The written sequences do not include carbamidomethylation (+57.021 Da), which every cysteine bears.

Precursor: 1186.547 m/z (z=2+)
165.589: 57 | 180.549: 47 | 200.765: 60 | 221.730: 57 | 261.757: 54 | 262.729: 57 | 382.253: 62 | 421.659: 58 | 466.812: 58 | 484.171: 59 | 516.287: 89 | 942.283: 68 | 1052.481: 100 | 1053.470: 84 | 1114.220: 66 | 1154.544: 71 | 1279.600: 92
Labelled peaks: 516.287 (y_4), 1052.481 (y_9), 1279.600 (y_11), 1154.544 (p-CH4SO^2)
Leading candidate: KEQVAQM[Oxidation]FDNISGNYDNLNR, possible
Observed mass: 2371.079 Da

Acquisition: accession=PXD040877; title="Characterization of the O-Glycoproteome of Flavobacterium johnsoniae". The analysed material came from Flavobacterium johnsoniae UW101. Sample conditions: strain: UW101; extract: SDS-PAGE gel bands, trypsin digest. Digest: trypsin. Analysis was carried out on Orbitrap Fusion Lumos.